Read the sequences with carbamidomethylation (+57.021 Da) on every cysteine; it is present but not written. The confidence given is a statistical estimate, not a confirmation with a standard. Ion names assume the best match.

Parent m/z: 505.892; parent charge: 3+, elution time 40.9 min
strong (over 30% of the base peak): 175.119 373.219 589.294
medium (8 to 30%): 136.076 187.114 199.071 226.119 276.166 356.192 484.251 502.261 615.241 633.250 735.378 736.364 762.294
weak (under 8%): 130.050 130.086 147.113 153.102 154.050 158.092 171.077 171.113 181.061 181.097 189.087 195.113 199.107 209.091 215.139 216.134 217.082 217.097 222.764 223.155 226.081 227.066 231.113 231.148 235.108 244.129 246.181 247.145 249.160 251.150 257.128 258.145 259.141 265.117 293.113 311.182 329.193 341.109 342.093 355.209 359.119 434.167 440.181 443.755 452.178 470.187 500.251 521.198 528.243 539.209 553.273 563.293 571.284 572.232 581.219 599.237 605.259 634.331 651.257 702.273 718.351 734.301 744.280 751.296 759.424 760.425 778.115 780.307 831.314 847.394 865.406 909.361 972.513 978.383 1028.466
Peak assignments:
175.119 y1 +R
276.166 y2 +T
373.219 y3 +P
187.114 y3^2
502.261 y4 +E
589.294 y5 +S
736.364 y6 +F
865.406 y7 +E
1028.466 y8 +Y
651.257 b5
780.307 b6 +E
572.232 b9^2 +FSE
158.092 y1-17
259.141 y2-17
355.209 y3-18
356.192 y3-17
484.251 y4-18
571.284 y5-18
718.351 y6-18
847.394 y7-18
227.066 b2-18
342.093 b3-18
470.187 b4-18
633.250 b5-18
762.294 b6-18
909.361 b7-18
217.082 a2
171.113 internal-PT-28
181.097 internal-PT-18
199.107 internal-PT
216.134 internal-DK-28
217.097 internal-FS-18
235.108 internal-FS
244.129 internal-DK
265.117 internal-YE-28
293.113 internal-YE
440.181 internal-YEF
136.076 imm. Y
Top candidate: EDDKYEFSEPTR 0.99
Chemical formula: C65H94N16O26
Calculated mass: 1514.6525 Da
Bond coverage: 8 of 11
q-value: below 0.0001
From protein: Endoplasmin isogeny (KK1_033479, A0A151RR65)
Neutral mass: 1514.654 Da

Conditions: This sample is of Cajanus cajan origin. Leaf proteomes of pod borer susceptible Cajanus cajan and resistant wild relative Cajanus platycarpus are compared after Helicoverpa armigera herbivory. The design likely includes control and herbivore-fed leaves at time points such as 96 h. Recorded for this sample: material: leaf. The proteins were cleaved with trypsin. Instrument of acquisition: Q Exactive HF.